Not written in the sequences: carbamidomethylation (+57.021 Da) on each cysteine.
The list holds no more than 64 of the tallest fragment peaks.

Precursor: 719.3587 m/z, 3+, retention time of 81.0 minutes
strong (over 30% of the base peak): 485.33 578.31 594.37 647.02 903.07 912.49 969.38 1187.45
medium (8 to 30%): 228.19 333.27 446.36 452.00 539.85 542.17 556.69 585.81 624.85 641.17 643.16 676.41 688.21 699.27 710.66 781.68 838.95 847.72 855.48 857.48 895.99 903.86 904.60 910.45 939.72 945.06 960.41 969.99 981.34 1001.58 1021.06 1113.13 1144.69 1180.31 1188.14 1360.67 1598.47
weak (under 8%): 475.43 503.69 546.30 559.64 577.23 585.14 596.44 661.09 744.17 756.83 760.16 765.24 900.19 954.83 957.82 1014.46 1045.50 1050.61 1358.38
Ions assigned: y3+ at 333.27; y4+ at 446.36; y5+ at 559.64; y9+ at 969.38; y9++ at 485.33; y10++ at 578.31; y13++ at 765.24; b8+ at 1001.58; b9+ at 1187.45; b9++ at 594.37; b11++ at 699.27; b15++ at 912.49; y2-H2O+ at 228.19; y11++ or b10++ at 643.16; b7-NH3+ or y8-NH3+ at 855.48
Proposed peptide: RNQDNEDEWPLAEILSVK
Confidence in the match: strong, 90%
Other contenders: -
Formula: C93H146N26O33 | Intensity explained: 44% | Backbone bonds with an ion: 7 of 17 | Protein match: Histone acetyltransferase KAT5 (KAT5, Q92993) | Organism: Homo sapiens | Order not fixed by the main ion series: R1-N5, E6-E8, P10-L11, A12-E13, S16-K18

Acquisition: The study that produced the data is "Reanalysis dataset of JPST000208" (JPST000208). The sample was prepared from Homo sapiens. The digesting enzyme was trypsin. Spectrometer: LTQ Orbitrap Velos. Fragment m/z values are accurate only to about 0.5.